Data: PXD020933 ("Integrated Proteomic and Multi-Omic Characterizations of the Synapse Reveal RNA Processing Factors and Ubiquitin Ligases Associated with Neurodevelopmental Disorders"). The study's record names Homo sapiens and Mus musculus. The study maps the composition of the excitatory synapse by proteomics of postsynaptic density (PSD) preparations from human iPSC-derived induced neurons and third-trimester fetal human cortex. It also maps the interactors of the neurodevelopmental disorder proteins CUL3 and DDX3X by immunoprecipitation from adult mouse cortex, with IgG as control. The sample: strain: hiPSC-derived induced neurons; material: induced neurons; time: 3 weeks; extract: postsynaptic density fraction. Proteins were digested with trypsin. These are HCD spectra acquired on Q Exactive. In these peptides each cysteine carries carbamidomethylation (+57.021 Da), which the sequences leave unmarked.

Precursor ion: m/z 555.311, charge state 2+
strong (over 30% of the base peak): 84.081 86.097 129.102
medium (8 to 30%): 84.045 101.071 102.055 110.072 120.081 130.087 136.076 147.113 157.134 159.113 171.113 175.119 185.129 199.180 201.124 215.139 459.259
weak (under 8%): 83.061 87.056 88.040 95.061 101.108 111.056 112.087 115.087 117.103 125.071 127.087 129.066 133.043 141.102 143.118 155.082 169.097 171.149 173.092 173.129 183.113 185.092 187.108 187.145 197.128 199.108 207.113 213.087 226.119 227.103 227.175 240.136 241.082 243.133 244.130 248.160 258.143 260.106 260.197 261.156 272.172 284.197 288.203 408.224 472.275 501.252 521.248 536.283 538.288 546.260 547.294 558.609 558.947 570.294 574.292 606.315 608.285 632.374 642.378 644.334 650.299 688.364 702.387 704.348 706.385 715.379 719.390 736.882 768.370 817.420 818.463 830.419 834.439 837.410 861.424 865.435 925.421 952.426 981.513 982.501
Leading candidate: KFQANIFNK (0.99)
Molecular formula: C52H80N14O13
Monoisotopic mass: 1108.6029 Da
Share of listed intensity explained: 45%
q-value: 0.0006
Order not shown by the fragments: A4-I6
Fragment assignments: [(147.11, "y1+"), (261.16, "y2+"), (408.22, "y3+"), (706.39, "y6+"), (834.44, "y7+"), (981.51, "y8+"), (702.39, "b6+"), (129.10, "y1-H2O+"), (130.09, "y1-NH3+"), (244.13, "y2-NH3+"), (817.42, "y7-NH3+"), (101.11, "a1+"), (84.05, "Imm-Q-NH3"), (84.08, "Imm-K-NH3"), (86.10, "Imm-L/I"), (87.06, "Imm-N"), (101.07, "Imm-Q"), (120.08, "Imm-F")]